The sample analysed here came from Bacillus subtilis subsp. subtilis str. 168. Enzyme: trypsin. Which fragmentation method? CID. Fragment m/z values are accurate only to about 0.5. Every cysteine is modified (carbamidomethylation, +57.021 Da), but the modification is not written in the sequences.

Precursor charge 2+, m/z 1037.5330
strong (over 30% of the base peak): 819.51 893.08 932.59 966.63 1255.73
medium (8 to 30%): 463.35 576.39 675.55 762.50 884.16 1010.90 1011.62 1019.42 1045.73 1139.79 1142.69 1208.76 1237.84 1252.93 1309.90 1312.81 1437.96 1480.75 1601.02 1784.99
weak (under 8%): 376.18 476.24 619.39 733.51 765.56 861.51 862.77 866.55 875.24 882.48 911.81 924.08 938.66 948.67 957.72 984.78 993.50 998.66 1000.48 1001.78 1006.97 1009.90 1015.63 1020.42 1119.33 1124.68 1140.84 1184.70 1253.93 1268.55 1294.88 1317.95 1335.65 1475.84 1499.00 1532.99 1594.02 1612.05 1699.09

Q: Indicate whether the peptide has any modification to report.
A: No, nothing to report.

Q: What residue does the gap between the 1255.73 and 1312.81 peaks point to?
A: Between the peaks lies a gap of 57.08, matching glycine (G), for which the residue mass is 57.02.

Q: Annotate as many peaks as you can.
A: 376.18: y4; 463.35: y5 +S; 576.39: y6 +L; 675.55: y7 +V; 762.50: y8 +S; 819.51: y9 +G; 932.59: y10 +L; 1045.73: y11 +L; 1208.76: y12 +Y; 1309.90: y13 +T; 1437.96: y14 +Q; 1601.02: y15 +Y; 1784.99: y17 +PS; 893.08: y17^2+; 966.63: y18^2+ +F; 765.56: b7; 866.55: b8 +T; 1142.69: b10 +YL; 1255.73: b11 +L; 1312.81: b12 +G; 1499.00: b14 +SV; 1612.05: b15 +L; 1699.09: b16 +S; 884.16: y17-H2O^2+; 619.39: b6-H2O; 1011.62: b9-H2O; 1124.68: b10-H2O; 1237.84: b11-H2O; 1294.88: b12-H2O; 1480.75: b14-H2O; 1594.02: b15-H2O

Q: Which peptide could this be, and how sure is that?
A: AAFPSYQTYLLGSVLSGSGR
Estimated probability: 99%

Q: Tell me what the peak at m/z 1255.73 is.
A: The ion b11 gives the peak at m/z 1255.73; it corresponds to the first 11 residues (AAFPSYQTYLL), charge 1+.